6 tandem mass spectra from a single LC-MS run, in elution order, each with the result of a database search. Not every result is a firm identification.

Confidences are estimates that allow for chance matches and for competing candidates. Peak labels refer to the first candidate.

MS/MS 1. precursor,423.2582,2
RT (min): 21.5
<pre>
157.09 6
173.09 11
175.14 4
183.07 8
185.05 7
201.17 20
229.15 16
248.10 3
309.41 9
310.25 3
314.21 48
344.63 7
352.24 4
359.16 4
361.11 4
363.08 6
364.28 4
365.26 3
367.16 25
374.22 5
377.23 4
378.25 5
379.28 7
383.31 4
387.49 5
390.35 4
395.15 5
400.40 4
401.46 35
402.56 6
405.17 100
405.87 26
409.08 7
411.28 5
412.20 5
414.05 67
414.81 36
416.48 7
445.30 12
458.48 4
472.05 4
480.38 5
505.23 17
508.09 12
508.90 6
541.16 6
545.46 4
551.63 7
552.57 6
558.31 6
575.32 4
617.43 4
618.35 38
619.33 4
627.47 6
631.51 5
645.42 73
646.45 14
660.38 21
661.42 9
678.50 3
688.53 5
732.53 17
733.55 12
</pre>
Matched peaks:
* 645.42 = y7
* 414.05 = p-H2O++
* 401.46 = b4
* 201.17 = b2
* 732.53 = y8
* 646.45 = y7 iso1
* 445.30 = y5
* 173.09 = a2
* 183.07 = b2-H2O
* 558.31 = y6
* 402.56 = b4 iso1
* 627.47 = y7-H2O
* 374.22 = y4
* 383.31 = b4-H2O
Peptide matches:
1. ISSIAGVAK - 0.65
2. anything else - 0.35
Neutral mass: 844.502 Da

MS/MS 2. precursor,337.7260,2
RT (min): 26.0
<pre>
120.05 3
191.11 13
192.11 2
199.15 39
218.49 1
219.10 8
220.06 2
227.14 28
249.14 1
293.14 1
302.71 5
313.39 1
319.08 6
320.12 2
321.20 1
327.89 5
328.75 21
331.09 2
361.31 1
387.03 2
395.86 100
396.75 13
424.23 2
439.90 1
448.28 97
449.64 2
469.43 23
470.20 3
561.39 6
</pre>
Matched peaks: no ion series assigned
Peptide matches: no reliable match
Neutral mass: 673.437 Da

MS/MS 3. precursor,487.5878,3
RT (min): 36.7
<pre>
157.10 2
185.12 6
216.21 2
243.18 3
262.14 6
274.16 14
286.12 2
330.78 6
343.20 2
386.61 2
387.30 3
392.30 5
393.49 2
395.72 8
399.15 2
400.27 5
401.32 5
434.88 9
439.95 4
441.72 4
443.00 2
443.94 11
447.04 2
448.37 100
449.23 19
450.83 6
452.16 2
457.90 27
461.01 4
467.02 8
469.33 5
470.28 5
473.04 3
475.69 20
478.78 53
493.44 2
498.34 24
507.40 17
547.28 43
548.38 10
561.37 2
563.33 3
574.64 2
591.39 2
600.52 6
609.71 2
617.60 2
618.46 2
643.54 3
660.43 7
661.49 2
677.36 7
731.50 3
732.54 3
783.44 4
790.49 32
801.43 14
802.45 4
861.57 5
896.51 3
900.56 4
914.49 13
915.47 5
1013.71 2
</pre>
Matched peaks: no ion series assigned
Peptide matches: none found
Neutral mass: 1459.742 Da

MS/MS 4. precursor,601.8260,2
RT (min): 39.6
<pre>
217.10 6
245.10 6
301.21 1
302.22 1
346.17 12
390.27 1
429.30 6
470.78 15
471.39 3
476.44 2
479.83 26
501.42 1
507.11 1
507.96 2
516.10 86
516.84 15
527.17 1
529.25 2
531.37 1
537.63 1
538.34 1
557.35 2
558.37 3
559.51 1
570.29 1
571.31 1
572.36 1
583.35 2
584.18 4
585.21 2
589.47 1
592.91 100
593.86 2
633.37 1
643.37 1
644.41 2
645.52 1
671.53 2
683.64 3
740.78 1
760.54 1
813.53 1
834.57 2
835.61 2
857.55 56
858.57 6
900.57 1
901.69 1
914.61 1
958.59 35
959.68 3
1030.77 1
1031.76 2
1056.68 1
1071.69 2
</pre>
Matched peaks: no ion series assigned
Peptide matches: no peptide assigned
Neutral mass: 1201.637 Da

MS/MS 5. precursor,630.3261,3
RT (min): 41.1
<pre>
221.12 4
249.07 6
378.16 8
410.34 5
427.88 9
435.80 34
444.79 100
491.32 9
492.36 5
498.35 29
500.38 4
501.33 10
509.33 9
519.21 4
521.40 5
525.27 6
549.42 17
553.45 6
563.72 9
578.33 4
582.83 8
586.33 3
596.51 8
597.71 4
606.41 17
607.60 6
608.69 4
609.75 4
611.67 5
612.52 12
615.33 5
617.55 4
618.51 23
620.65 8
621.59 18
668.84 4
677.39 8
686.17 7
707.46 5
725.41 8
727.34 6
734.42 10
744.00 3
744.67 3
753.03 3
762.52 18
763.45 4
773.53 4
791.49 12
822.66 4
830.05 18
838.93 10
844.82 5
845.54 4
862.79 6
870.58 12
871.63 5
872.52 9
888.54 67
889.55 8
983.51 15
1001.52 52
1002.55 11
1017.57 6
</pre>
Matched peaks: no ion series assigned
Peptide matches: not identified
Neutral mass: 1887.956 Da

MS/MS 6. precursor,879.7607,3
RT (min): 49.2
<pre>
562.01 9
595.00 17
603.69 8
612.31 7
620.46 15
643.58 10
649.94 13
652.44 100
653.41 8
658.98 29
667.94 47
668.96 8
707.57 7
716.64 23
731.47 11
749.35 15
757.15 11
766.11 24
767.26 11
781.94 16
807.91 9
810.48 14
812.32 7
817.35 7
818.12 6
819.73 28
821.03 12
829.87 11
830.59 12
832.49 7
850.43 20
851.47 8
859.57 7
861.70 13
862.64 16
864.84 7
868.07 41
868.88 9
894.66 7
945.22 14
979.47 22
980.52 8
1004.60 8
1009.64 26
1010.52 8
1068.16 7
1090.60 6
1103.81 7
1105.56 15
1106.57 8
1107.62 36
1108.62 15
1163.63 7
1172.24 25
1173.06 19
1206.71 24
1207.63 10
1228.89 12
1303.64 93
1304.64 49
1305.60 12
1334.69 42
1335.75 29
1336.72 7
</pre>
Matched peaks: no ion series assigned
Peptide matches: no peptide assigned
Neutral mass: 2636.260 Da

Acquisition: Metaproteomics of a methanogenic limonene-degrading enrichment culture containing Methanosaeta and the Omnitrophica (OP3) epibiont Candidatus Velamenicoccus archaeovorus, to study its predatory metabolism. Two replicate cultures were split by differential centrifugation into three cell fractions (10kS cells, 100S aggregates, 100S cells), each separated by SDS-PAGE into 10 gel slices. Recorded for this sample: run type: fraction series; organism: Methanosaeta and Candidatus Velamenicoccus archaeovorus (enrichment culture); material: cells; medium: methanogenic medium with limonene as carbon source; fraction: gel slice 01. Protein digestion was performed with trypsin. Recorded with CID fragmentation (instrument: LTQ Orbitrap Velos). Fragment tolerance: 0.5 m/z.